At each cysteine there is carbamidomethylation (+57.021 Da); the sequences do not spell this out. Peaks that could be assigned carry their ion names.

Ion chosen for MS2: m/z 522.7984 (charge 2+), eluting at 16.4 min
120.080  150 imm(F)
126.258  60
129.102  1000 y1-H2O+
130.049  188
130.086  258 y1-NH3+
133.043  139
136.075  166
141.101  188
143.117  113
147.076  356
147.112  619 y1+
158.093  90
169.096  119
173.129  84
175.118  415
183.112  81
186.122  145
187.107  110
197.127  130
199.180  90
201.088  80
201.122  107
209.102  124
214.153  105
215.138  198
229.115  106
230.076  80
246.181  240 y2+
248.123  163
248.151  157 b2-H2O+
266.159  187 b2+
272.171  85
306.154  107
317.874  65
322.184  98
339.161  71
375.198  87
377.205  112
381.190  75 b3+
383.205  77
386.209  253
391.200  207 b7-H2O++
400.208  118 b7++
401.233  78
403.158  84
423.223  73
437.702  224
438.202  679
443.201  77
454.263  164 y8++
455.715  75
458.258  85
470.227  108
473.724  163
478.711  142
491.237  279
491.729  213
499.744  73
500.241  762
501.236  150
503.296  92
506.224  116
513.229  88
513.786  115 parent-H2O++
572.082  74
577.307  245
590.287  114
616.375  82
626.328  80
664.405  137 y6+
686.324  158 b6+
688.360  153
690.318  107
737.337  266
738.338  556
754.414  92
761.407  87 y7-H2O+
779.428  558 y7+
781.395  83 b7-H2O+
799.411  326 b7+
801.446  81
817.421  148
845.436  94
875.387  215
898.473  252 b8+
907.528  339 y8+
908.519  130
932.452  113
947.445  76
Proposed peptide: HKDFGTLVK [good]
Modifications: none; Calculated mass: 1043.5764 Da; Backbone bonds with an ion: 6 of 8; Source protein: Nuclear pore complex protein 15 (npp-15, P34343); Residues: 778-786; Protein's organism: Caenorhabditis elegans; Residues whose order the peaks leave open: F4-T6

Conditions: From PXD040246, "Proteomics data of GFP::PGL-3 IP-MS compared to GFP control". The sample material stems from Caenorhabditis elegans. Recorded for this sample: material: embryos; treatment: heat stress (26 °C); extract: GFP-Trap immunoprecipitation. Peptides were produced with trypsin as the protease. Measured on Orbitrap Exploris 480 (HCD).